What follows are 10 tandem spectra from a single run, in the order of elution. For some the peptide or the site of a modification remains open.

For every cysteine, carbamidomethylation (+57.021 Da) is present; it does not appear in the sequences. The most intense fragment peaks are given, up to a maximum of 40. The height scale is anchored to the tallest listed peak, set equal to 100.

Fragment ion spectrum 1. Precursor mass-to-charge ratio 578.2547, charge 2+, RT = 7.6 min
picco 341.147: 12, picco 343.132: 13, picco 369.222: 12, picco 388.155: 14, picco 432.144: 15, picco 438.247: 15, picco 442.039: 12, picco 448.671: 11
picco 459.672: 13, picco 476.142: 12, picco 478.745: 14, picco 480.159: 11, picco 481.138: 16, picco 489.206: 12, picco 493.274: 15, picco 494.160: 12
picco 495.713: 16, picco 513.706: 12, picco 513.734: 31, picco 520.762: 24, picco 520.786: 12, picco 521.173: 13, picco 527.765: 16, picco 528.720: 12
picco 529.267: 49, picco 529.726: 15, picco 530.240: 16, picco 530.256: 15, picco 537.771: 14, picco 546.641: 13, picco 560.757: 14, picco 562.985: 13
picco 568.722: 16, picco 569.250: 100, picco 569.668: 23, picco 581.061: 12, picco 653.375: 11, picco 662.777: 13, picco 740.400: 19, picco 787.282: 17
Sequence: ESTSSKS[+79.9663]PPR
Probability: 80%
Not ruled out: ESTSS[+79.9663]KSPPR [5%]
From protein: General transcription factor II-I (GTF2I, P78347)
Peak annotations under the best match: y(3) at 369.222, y(9)++ at 513.734, b(7) at 787.282, y(4)-H3PO4 at 438.247, y(6)-H3PO4 at 653.375, y(7)-H3PO4 at 740.400, p-H3PO4++ at 529.267, p-H2O++ at 569.250

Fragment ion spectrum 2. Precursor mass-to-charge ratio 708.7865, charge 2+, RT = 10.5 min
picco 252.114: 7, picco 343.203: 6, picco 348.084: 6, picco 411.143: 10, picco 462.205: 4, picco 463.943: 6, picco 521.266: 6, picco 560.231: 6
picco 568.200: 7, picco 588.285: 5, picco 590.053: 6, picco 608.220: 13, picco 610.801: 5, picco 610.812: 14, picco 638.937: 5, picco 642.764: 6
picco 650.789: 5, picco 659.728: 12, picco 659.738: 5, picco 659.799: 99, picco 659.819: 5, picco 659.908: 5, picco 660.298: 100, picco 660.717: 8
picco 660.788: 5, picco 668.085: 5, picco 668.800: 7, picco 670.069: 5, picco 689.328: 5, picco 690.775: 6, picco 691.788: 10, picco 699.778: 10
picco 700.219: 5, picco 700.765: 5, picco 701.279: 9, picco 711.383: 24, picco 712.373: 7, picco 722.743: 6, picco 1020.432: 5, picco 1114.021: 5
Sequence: S[+79.9663]RSQS[+79.9663]PSPSPAR
Probability: 55%
Not ruled out: SRS[+79.9663]QS[+79.9663]PSPSPAR [25%]; S[+79.9663]RS[+79.9663]QSPSPSPAR [5%]
From protein: CLK4-associating serine/arginine rich protein (CLASRP, Q8N2M8)
Peak annotations under the best match: y(3) at 343.203, y(7) at 711.383, b(3) at 411.143, b(5)-H3PO4 at 608.220, p-H3PO4++ at 659.799, p-H2O++ at 699.778, p-H3PO4++ isotope at 660.298

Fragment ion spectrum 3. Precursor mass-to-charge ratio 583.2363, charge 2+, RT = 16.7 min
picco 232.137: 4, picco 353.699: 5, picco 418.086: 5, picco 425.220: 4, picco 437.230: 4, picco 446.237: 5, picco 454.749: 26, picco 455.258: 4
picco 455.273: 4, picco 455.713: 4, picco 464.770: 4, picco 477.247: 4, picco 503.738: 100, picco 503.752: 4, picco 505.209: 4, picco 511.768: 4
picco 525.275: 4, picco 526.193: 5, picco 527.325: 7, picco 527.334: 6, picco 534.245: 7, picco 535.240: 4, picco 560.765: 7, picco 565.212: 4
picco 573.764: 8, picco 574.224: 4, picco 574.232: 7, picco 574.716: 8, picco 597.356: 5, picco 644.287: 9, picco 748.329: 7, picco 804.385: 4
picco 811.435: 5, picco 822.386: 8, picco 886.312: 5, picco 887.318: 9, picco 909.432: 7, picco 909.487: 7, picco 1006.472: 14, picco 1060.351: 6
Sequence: REEADFY[+79.9663]R
Probability: 90%
Calculated monoisotopic mass: 1164.4601 Da
Explained intensity: 9%
Peak annotations: y(3) at 565.212, b(6) at 748.329, p-H3PO4++ at 534.245, p-H2O++ at 574.232, p-NH3++ at 574.716

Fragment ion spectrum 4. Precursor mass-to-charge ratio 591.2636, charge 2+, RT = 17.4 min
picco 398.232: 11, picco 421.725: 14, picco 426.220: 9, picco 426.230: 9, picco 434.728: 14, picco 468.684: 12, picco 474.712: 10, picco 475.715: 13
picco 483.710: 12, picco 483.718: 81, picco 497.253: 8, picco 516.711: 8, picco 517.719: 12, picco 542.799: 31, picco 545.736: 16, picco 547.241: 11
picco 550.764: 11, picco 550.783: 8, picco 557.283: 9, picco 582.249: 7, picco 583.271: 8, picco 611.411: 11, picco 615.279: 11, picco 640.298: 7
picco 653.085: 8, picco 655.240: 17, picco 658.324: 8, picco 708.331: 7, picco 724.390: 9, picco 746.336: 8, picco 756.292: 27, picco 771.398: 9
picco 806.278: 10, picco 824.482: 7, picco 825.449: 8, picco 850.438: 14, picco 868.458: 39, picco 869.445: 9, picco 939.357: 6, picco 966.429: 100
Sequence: SQPLTS[+79.9663]PESR
Probability: 65%
Not ruled out: SQPLTSPES[+79.9663]R [25%]
From protein: Utrophin (UTRN, P46939)
Peak annotations under the best match: y(5) at 655.240, y(6) at 756.292, y(8) at 966.429, y(8)++ at 483.718, b(4) at 426.230, y(7)-H3PO4 at 771.398, y(8)-H3PO4 at 868.458, y(8)-H3PO4++ at 434.728, y(8)-H2O++ at 474.712

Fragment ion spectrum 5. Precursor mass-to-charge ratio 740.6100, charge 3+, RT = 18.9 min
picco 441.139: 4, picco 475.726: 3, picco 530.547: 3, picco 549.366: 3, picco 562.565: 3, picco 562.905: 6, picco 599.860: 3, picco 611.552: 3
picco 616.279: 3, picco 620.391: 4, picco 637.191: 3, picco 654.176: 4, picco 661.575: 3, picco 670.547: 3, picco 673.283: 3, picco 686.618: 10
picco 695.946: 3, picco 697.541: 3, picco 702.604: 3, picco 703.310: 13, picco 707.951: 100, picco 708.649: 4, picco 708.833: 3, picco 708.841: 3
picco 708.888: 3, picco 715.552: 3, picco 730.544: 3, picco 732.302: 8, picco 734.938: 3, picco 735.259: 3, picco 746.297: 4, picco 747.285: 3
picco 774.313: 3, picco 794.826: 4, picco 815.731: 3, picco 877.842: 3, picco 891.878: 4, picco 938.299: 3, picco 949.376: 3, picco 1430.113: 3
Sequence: [+42.0106]-SNGY[+79.9663]EDHM[+15.9949]AEDCRGDIGR
Probability: 55%
Peak annotations: y(13)++ at 774.313, b(15)++ at 938.299, p-H3PO4+++ at 707.951, p-NH3+++ at 734.938

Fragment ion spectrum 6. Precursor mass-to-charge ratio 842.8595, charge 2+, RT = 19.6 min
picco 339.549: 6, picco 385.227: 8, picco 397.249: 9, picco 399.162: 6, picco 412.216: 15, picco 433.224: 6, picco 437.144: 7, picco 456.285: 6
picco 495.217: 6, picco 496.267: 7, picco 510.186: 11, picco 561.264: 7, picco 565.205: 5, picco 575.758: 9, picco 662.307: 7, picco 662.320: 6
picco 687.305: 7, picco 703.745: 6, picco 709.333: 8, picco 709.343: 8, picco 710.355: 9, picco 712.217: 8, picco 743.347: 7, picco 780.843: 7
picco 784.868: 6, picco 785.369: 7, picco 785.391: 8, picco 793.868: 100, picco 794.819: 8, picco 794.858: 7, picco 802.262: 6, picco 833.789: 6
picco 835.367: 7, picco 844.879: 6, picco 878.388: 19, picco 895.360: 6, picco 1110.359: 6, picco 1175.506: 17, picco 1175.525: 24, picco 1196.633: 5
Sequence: TLS[+79.9663]QPEASETEEQR
Probability: 80%
Not ruled out: T[+79.9663]LSQPEASETEEQR [10%]
From protein: Centrosomal protein of 72 kDa (CEP72, Q9P209)
Peak annotations under the best match: y(4) at 561.264, y(5) at 662.307, y(7) at 878.388, y(10) at 1175.525, b(4) at 510.186, y(13)-H3PO4++ at 743.347, b(4)-H3PO4 at 412.216, b(7)-H3PO4 at 709.343, p-H3PO4++ at 793.868

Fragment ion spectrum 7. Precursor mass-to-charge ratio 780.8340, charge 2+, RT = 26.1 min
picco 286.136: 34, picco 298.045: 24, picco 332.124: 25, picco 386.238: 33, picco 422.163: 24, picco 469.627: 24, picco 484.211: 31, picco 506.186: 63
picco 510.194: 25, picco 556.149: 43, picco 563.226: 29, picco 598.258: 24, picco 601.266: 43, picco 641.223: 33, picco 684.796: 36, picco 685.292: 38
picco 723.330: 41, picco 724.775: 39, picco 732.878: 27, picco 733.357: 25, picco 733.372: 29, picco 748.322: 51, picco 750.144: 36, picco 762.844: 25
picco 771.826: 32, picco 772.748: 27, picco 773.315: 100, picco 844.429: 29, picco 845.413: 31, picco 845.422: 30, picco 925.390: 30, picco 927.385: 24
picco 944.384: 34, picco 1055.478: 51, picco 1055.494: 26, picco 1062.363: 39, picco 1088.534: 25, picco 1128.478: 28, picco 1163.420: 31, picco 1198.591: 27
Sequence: SSAEMIENTNS[+79.9663]LGK
Probability: 85%
Calculated monoisotopic mass: 1559.6539 Da
Explained intensity: 35%
From protein: Zinc finger MYM-type protein 4 (ZMYM4, Q5VZL5)
Peak annotations: y(4) at 484.211, y(5) at 598.258, y(9) at 1055.478, b(5) at 506.186, b(7) at 748.322, y(4)-H3PO4 at 386.238, y(8)-H3PO4 at 844.429, y(10)-H3PO4 at 1088.534, y(12)-H2O++ at 684.796, y(12)-NH3++ at 685.292, b(6)-H2O at 601.266, p-H2O++ at 771.826, int(AEM) at 332.124

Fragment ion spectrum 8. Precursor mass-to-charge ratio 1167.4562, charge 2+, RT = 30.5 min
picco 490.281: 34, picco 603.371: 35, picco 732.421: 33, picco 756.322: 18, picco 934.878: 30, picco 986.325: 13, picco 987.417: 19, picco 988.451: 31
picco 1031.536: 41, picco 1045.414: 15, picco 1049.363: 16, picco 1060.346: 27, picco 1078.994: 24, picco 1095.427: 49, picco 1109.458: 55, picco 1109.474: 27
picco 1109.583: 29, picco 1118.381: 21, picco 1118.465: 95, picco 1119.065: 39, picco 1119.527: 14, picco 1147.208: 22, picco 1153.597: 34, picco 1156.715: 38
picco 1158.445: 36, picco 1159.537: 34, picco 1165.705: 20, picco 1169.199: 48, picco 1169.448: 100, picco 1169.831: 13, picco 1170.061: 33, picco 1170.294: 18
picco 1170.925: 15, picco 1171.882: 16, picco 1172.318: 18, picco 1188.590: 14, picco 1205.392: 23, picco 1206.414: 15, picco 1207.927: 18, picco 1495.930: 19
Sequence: DTY[+79.9663]SDRSGSSS[+79.9663]PDSEITELK
Probability: 35%
Not ruled out: DTY[+79.9663]SDRSGSS[+79.9663]SPDSEITELK [15%]; DTYS[+79.9663]DRSGSSS[+79.9663]PDSEITELK [10%]; DT[+79.9663]YSDRSGSSS[+79.9663]PDSEITELK [5%]
Peak annotations under the best match: y(4) at 490.281, y(5) at 603.371, y(6) at 732.421, y(9) at 1031.536, b(9) at 1049.363, b(10)-H2O at 1118.381, b(11)-H3PO4 at 1205.392, b(19)-H3PO4++ at 1045.414, p-H3PO4++ at 1118.465, p-H2O++ at 1158.445

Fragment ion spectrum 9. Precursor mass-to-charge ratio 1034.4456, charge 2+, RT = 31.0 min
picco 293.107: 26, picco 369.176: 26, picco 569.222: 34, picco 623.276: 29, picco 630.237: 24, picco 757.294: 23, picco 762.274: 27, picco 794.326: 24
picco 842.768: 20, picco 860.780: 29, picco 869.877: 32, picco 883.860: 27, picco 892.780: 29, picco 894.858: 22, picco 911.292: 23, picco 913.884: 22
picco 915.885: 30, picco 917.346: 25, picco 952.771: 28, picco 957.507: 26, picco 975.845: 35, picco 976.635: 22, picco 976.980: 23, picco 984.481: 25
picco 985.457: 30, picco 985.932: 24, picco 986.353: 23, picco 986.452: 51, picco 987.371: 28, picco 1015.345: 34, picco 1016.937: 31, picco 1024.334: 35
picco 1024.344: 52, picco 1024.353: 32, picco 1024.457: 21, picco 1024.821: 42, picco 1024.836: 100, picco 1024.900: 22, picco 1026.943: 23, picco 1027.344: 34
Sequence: ELGS[+79.9663]PTDEDSGQDQQLLR
Probability: 40%
Not ruled out: ELGSPTDEDS[+79.9663]GQDQQLLR [15%]
Peak annotations under the best match: y(8) at 957.507, b(9) at 1024.353, b(4)-H3PO4 at 369.176, b(7)-H2O at 762.274, p-H3PO4++ at 985.457

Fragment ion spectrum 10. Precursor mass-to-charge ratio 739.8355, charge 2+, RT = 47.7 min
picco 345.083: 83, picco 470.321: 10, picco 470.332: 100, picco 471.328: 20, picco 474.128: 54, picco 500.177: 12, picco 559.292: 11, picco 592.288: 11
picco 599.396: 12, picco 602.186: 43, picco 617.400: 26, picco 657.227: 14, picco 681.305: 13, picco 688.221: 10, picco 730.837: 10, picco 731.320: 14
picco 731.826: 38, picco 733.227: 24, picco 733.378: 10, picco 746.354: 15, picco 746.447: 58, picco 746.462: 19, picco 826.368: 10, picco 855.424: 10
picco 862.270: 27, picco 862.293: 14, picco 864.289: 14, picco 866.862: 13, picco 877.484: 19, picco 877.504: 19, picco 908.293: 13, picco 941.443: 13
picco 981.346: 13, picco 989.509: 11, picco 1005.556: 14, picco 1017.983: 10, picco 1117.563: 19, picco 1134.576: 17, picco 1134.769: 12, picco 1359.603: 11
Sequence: TY[+79.9663]EQMEFPLLK
Probability: 99%
Calculated monoisotopic mass: 1477.6564 Da
Explained intensity: 61%
From protein: Activity-dependent neuroprotector homeobox protein (ADNP, Q9H2P0)
Peak annotations: y(4) at 470.332, y(5) at 617.400, y(6) at 746.447, y(7) at 877.484, y(8) at 1005.556, y(9) at 1134.576, b(2) at 345.083, b(3) at 474.128, b(4) at 602.186, b(5) at 733.227, b(6) at 862.270, y(9)-NH3 at 1117.563, y(9)-NH3++ at 559.292, y(10)-H2O at 1359.603, p-H2O++ at 730.837, p-NH3++ at 731.320

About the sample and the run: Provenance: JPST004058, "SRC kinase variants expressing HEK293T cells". The sample was prepared from Homo sapiens. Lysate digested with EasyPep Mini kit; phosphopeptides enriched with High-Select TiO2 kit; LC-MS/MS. Sample details: strain: HEK293T; material: cell lysate; extract: TiO2 phosphopeptide enrichment. Protease: trypsin.